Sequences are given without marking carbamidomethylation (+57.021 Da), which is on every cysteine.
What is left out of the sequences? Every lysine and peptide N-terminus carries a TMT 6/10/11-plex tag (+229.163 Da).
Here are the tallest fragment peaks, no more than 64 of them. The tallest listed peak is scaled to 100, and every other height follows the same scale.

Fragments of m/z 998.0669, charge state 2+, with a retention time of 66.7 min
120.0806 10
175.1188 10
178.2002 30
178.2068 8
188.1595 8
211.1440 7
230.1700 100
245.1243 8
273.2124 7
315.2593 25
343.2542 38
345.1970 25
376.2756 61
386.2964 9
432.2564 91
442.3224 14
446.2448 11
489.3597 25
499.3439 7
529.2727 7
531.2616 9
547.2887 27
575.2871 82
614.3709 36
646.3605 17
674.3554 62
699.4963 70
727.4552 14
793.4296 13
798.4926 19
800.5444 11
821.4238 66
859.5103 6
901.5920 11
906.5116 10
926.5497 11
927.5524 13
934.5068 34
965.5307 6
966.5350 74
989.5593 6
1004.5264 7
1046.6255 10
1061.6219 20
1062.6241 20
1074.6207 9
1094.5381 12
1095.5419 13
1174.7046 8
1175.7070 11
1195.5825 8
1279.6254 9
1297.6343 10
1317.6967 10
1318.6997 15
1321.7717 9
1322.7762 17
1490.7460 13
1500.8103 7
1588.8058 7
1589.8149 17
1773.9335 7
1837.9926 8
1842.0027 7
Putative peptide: DTEVFICTTPLLK
How sure: 0.99
Lower-ranked matches: none
Mods: only the fixed ones; Elemental formula: C85[13C]8H153N17[15N]2O26S; Stretches of unproven order: P10-L11
Annotation:
mz,ion
120.0806,imm F
211.1440,int. PL
230.1700,intact tag
345.1970,b1
376.2756,y1
446.2448,b2
489.3597,y2
547.2887,a3
575.2871,b3
646.3605,a4
674.3554,b4
699.4963,y4
793.4296,a5
800.5444,y5
821.4238,b5
901.5920,y6
906.5116,a6
934.5068,b6
989.5593,precursor-NH3^2
1061.6219,y7
1062.6241,y7+i
1094.5381,b7
1095.5419,b7+i
1174.7046,y8
1175.7070,y8+i
1195.5825,b8
1321.7717,y9

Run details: Source organism: Mus musculus. Experimental condition: run type: fraction series; material: liver; genotype: Hlcs floxed; time: 24 h fasted; tmt mix: eGFP-injected control and iCre-injected Hlcs liver knockout; fraction: 7. The digesting enzyme was trypsin. Run on Orbitrap Fusion Lumos, fragmented with HCD.